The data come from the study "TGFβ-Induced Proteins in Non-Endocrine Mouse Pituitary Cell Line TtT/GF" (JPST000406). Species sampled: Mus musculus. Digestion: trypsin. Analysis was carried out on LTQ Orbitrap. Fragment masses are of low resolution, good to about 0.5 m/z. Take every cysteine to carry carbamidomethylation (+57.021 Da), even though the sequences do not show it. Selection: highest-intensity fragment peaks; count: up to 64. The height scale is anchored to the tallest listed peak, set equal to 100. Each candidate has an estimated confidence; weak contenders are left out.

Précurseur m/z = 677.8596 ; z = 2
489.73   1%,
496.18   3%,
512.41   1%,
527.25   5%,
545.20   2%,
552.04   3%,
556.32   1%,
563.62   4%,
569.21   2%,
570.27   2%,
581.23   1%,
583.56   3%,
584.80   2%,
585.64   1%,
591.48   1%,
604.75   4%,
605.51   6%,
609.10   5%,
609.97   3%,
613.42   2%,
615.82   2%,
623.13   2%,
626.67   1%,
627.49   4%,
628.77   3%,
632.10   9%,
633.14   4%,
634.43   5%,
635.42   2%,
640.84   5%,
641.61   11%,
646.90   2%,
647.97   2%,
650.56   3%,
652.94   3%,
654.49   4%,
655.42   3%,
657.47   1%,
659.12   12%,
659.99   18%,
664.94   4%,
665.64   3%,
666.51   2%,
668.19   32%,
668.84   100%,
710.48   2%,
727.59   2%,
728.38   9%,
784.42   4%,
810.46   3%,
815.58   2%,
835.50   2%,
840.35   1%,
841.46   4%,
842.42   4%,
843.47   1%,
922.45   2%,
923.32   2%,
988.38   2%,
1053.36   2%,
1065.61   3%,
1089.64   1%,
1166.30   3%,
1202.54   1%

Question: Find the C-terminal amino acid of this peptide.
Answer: Lysine [K].

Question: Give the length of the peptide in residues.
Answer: Peptide length = 11 residues.

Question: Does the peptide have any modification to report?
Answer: Yes; a heavy SILAC label on K11.

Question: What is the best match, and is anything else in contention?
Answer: ECSHITFLTIK[Label:13C(6)]
Assignment confidence: high

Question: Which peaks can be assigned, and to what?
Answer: b4-H2O (496.18) | prec-H2O++ (668.84) | b6 or y6 (728.38) | y7 (841.46) | y9 (1065.61)

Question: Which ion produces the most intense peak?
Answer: Identity of m/z 668.84: prec-H2O++ - the whole peptide after loss of water.